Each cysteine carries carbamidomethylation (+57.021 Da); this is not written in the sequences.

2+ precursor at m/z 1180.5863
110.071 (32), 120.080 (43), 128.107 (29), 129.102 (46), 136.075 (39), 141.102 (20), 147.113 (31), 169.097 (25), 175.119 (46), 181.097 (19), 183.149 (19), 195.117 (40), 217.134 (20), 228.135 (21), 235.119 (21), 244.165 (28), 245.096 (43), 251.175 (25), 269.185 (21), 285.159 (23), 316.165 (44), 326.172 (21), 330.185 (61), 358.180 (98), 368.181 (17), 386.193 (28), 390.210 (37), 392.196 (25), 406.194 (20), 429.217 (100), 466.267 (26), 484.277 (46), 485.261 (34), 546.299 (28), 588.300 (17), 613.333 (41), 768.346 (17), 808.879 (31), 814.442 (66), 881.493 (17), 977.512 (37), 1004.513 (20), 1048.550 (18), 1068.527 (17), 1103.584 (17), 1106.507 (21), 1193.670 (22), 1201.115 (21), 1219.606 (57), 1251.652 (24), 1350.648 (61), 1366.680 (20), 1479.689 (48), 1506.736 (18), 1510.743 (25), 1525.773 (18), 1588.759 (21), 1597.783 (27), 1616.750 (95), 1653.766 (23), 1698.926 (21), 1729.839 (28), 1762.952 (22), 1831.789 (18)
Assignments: 175.12 [y1]; 814.44 [y7]; 977.51 [y8]; 1048.55 [y9]; 1219.61 [y11]; 1350.65 [y12]; 1479.69 [y13]; 1616.75 [y14]; 808.88 [y14++]; 1729.84 [y15]; 269.19 [b2]; 484.28 [b4]; 881.49 [b7]; 251.18 [b2-H2O]; 466.27 [b4-H2O]; 613.33 [b5-H2O]; 128.11 [a1]; 110.07 [imm. H]; 120.08 [imm. F]; 136.08 [imm. Y]
Peptide: (+42.01)-LLNTFIHEMGNAYPELTAQR - 85%; or another sequence or form - 15%
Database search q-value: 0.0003 | Protein: Alanine--tRNA ligase (alaS, A0AAD1BIR5) | Precursor neutral mass: 2359.158 Da | Residues whose order the peaks leave open: L1-L2, N3-T4, G10-N11, P14-Q19

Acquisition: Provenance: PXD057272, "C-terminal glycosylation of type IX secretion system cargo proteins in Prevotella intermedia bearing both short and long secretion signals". The sample is from Prevotella intermedia ATCC 25611 = DSM 20706. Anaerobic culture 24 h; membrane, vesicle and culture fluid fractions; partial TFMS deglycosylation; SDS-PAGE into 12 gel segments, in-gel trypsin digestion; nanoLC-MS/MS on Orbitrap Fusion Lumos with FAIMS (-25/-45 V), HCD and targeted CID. Sample details: strain: ATCC 25611; medium: brain-heart infusion and tryptic soy broth with hemin, vitamin K and cysteine; time: 24 h growth. Enzyme: trypsin. Measurements were performed with Orbitrap Fusion Lumos as the instrument.